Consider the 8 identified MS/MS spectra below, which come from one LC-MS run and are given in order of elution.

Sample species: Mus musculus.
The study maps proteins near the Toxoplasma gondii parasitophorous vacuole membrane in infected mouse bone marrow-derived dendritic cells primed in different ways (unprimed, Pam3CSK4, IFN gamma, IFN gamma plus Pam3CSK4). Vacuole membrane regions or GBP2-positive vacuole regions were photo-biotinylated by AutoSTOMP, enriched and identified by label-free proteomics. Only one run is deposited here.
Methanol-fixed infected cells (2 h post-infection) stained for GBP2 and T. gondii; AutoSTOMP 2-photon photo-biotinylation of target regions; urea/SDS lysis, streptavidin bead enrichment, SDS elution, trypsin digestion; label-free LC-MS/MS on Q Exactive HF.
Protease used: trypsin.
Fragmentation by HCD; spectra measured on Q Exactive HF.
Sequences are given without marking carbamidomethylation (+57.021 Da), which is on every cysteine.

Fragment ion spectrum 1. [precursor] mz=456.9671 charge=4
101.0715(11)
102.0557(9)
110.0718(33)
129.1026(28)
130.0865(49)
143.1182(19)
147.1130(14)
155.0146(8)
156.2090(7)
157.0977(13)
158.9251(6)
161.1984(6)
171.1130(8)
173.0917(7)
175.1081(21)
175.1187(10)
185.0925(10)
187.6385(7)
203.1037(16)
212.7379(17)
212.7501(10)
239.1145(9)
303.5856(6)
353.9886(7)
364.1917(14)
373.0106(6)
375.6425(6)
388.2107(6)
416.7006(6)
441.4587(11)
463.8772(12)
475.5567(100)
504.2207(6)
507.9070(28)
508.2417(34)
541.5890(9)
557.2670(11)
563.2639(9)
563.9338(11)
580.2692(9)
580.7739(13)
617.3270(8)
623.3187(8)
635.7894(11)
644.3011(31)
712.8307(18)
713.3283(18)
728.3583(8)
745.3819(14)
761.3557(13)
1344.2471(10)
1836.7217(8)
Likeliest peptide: TTTPHQETENERPER
Confidence: 90%
Monoisotopic mass: 1823.8398 Da
Peak labels: b12 3+ at 475.5567 | b13 3+ isotope at 508.2417 | Imm-H at 110.0718 | y10 2+ at 644.3011 | b13 3+ at 507.9070 | a2 at 175.1081 | b12 2+ isotope at 713.3283 | b12 2+ at 712.8307 | b2 at 203.1037 | y9 2+ isotope at 580.7739 | b13 2+ at 761.3557 | y10-NH3 2+ at 635.7894 | Imm-Q at 101.0715 | b2-H2O at 185.0925 | y1 at 175.1187 | y9 2+ at 580.2692 | Imm-E at 102.0557 | y13 3+ at 541.5890 | b9-H2O 2+ at 504.2207

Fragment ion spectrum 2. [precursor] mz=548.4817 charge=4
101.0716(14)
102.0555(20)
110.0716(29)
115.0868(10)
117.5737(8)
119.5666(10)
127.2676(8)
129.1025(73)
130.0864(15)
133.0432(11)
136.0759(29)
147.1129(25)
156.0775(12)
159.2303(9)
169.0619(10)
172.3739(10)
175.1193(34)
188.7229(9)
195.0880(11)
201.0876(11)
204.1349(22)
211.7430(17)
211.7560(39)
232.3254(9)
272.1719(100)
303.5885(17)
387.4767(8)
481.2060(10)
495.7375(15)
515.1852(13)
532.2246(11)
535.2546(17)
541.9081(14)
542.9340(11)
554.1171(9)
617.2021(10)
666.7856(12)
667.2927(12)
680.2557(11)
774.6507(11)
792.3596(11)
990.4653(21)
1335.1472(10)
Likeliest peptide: KENCM(ox)YQACPTQDCNKK
Confidence: 90%
Monoisotopic mass: 2189.8962 Da
Peak labels: y1-H2O at 129.1025 | Imm-Y at 136.0759 | y1 at 147.1129 | y8 at 990.4653 | Imm-E at 102.0555 | y8 2+ at 495.7375 | y1-NH3 at 130.0864 | Imm-Q at 101.0716 | b4-NH3 at 515.1852 | y11-NH3 2+ isotope at 667.2927 | y11-NH3 2+ at 666.7856 | y6 at 792.3596 | b4 at 532.2246 | Imm-C(cam) at 133.0432

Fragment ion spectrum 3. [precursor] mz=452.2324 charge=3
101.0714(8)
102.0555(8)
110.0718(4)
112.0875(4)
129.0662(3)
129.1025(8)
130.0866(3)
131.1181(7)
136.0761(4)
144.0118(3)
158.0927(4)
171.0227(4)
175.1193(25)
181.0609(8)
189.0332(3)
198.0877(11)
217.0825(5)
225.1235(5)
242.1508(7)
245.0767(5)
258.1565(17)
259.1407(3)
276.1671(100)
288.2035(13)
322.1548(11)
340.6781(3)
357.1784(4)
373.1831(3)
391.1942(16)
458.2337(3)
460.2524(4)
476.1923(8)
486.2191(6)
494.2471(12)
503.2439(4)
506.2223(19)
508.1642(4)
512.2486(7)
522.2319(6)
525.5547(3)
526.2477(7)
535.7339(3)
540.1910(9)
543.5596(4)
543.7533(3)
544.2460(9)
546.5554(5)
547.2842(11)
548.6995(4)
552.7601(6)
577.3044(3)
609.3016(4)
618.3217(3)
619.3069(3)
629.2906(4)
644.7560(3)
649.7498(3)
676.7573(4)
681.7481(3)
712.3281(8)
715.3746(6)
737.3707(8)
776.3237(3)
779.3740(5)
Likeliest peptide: RPAPSGGGGASGDLR
Confidence: 90%
Monoisotopic mass: 1353.6749 Da
Peak labels: y1 at 175.1193 | y2 at 288.2035 | y5 at 547.2842 | b9 at 737.3707 | y1-NH3 at 158.0927 | Imm-R-NH3 at 112.0875 | y4 at 460.2524 | b8 2+ at 340.6781 | y6 at 618.3217

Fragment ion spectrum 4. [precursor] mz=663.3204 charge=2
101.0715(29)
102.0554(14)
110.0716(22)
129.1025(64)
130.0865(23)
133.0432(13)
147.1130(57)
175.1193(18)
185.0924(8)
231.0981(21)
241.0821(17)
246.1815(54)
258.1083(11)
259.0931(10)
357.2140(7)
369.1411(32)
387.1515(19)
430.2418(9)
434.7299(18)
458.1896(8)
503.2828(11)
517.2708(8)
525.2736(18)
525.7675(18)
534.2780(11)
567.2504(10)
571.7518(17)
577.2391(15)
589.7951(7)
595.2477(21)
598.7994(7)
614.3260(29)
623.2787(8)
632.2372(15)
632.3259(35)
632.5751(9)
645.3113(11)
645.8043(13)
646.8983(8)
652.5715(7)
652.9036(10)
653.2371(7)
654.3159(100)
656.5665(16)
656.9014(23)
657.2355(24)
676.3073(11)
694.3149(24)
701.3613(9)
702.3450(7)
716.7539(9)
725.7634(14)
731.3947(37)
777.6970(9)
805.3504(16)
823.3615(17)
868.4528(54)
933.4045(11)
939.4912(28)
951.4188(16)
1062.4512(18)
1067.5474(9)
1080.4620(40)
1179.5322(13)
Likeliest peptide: EEQAHVEQEVK
Confidence: 99%
Monoisotopic mass: 1324.6259 Da
Peak labels: parent-H2O 2+ at 654.3159 | y1-H2O at 129.1025 | y1 at 147.1130 | y7 at 868.4528 | y2 at 246.1815 | b9 at 1080.4620 | y6 at 731.3947 | y5 at 632.3259 | b3-H2O at 369.1411 | Imm-Q at 101.0715 | y8 at 939.4912 | b6 at 694.3149 | y1-NH3 at 130.0865 | Imm-H at 110.0716 | b5 at 595.2477 | a2 at 231.0981 | b3 at 387.1515 | y7 2+ at 434.7299 | y9-H2O 2+ at 525.2736 | b9-H2O at 1062.4512 | y9-NH3 2+ at 525.7675 | b7 at 823.3615 | b2-H2O at 241.0821 | b8 at 951.4188 | b7-H2O at 805.3504 | b5-H2O at 577.2391 | a1 at 102.0554 | b10 at 1179.5322 | b8-H2O at 933.4045 | b6-H2O at 676.3073 | y4 at 503.2828 | y9 2+ at 534.2780 | int(EQ) at 258.1083 | a5 at 567.2504 | b2 at 259.0931 | y9 at 1067.5474 | b4 at 458.1896 | y10 2+ at 598.7994 | y10-H2O 2+ at 589.7951 | y3-H2O at 357.2140

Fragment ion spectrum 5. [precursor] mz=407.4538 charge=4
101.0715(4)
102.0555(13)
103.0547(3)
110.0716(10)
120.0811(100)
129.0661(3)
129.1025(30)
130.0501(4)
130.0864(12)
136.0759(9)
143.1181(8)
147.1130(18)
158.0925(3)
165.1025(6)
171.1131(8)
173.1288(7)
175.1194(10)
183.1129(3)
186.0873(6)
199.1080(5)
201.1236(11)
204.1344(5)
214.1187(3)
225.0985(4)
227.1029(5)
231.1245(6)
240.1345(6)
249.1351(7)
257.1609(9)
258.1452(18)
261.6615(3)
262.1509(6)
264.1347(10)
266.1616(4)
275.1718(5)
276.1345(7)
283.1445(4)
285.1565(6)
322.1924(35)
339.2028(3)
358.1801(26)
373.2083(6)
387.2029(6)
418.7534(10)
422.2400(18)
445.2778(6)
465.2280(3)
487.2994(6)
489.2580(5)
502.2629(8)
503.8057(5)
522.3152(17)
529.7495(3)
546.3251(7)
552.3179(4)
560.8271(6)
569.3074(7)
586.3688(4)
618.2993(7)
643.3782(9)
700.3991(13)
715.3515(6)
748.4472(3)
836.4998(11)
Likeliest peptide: KHSFKDEGEFFQK
Confidence: 99%
Monoisotopic mass: 1625.7838 Da
Peak labels: Imm-F at 120.0811 | y1-H2O at 129.1025 | y2-NH3 at 258.1452 | y3 at 422.2400 | y1 at 147.1130 | Imm-E at 102.0555 | y1-NH3 at 130.0864 | Imm-H at 110.0716 | y2-H2O at 257.1609 | b2-NH3 at 249.1351 | y4 at 569.3074 | y4 2+ at 285.1565 | y2 at 275.1718 | Imm-Q at 101.0715 | b2 at 266.1616 | b8 2+ at 465.2280 | b9 2+ at 529.7495

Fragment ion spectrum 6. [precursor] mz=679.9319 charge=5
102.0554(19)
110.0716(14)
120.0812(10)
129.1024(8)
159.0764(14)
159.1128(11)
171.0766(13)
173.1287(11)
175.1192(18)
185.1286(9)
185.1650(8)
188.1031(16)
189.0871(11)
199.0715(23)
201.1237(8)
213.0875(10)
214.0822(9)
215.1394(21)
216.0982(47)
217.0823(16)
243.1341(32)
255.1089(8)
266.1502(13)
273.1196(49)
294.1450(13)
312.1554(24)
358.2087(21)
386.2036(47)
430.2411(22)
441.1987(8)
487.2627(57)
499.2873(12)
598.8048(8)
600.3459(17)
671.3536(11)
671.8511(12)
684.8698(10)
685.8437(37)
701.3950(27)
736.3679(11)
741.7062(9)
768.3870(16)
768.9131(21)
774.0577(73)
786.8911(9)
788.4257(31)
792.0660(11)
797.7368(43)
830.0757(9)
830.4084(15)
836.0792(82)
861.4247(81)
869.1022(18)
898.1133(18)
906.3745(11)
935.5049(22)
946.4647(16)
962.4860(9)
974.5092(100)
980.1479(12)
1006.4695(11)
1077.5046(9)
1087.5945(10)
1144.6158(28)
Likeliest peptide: ESLETGSSVDAPPRPYHTTPNSHFGTENVLR
Confidence: 90%
Monoisotopic mass: 3394.6178 Da
Peak labels: y22 3+ at 836.0792 | y20 3+ at 774.0577 | y7-NH3 2+ at 386.2036 | y21 3+ at 797.7368 | y12 2+ at 685.8437 | y7 at 788.4257 | b3-H2O at 312.1554 | b2-H2O at 199.0715 | a1 at 102.0554 | y24 3+ at 898.1133 | y23 3+ at 869.1022 | y1 at 175.1192 | b2 at 217.0823 | Imm-H at 110.0716 | int(APP) at 266.1502 | a2 at 189.0871 | y13 2+ at 736.3679 | Imm-F at 120.0812 | y19 3+ at 741.7062 | y14 2+ at 786.8911 | b4-H2O at 441.1987
Likely co-fragmented peptide: NTGIICTIGPASR (2+), giving b2 at 216.0982 | b3 at 273.1196 | y4 at 430.2411 | y5 at 487.2627 | b5 at 499.2873 | y6 at 600.3459 | y7 at 701.3950 | y8 at 861.4247 | y9 at 974.5092 | y10 at 1087.5945 | y11 at 1144.6158

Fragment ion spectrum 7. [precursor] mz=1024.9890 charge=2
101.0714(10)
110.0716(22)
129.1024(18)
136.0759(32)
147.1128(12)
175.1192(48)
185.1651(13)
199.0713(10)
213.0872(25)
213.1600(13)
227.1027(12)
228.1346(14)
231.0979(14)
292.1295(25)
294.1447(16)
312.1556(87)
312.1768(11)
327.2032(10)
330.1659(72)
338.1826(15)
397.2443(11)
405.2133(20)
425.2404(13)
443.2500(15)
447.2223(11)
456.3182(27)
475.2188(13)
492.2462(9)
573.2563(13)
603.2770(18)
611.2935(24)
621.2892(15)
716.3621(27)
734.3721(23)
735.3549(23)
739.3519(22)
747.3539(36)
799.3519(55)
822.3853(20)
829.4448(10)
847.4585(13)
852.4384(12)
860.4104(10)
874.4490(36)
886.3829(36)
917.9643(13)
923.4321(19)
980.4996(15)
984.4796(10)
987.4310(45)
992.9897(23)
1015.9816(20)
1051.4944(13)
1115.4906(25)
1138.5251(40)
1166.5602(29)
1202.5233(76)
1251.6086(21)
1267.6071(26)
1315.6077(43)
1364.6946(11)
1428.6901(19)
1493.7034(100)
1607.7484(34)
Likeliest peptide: ESLYQLLSQTSPENM(ox)HR
Confidence: 99%
Monoisotopic mass: 2047.9633 Da
Peak labels: b3-H2O at 312.1556 | y10 at 1202.5233 | b3 at 330.1659 | y6 at 799.3519 | y1 at 175.1192 | y8 at 987.4310 | y11 at 1315.6077 | y10-CH4SO at 1138.5251 | y7 at 886.3829 | Imm-Y at 136.0759 | b6-H2O at 716.3621 | int(YQ) at 292.1295 | y9 at 1115.4906 | parent-CH4SO 2+ at 992.9897 | b6 at 734.3721 | y6-CH4SO at 735.3549 | Imm-H at 110.0716 | y11-CH4SO at 1251.6086 | int(LYQ) at 405.2133 | y7-CH4SO at 822.3853 | parent-H2O 2+ at 1015.9816 | y12 at 1428.6901 | y8-CH4SO at 923.4321 | b5-H2O at 603.2770 | b5 at 621.2892 | y4 at 573.2563 | b4-H2O at 475.2188 | b7 at 847.4585 | y9-CH4SO at 1051.4944 | int(PE) at 227.1027 | y12-CH4SO at 1364.6946 | y2 at 312.1768 | Imm-Q at 101.0714 | b2-H2O at 199.0713 | y14 2+ at 860.4104 | b7-H2O at 829.4448 | int(SLYQ) at 492.2462

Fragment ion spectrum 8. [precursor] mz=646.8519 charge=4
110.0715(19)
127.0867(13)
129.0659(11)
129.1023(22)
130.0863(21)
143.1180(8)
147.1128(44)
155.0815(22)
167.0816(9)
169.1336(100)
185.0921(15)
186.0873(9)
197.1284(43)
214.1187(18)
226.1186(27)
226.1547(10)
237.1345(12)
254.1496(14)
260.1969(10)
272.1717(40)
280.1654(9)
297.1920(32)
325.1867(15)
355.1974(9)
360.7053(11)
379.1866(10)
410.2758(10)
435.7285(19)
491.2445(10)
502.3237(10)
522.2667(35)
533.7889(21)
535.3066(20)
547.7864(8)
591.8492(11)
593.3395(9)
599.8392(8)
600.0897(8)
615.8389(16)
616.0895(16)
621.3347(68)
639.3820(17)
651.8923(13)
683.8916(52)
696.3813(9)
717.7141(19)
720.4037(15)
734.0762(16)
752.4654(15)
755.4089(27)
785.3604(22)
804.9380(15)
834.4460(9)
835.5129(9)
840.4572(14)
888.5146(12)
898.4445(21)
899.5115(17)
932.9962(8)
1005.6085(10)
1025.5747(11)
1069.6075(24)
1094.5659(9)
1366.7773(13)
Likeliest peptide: HVVDAVVNAANENLLHGSGLAGSLVK
Confidence: 90%
Monoisotopic mass: 2583.3769 Da
Peak labels: b6 at 621.3347 | y1 at 147.1128 | b5 at 522.2667 | b4 2+ at 226.1186 | y1-H2O at 129.1023 | y1-NH3 at 130.0863 | Imm-H at 110.0715 | y16 2+ at 804.9380 | b7 at 720.4037 | y17 2+ at 840.4572 | b2 at 237.1345 | y10 at 888.5146 | y11 at 1025.5747 | b7 2+ at 360.7053 | b8 at 834.4460 | a6 at 593.3395 | y19 2+ at 932.9962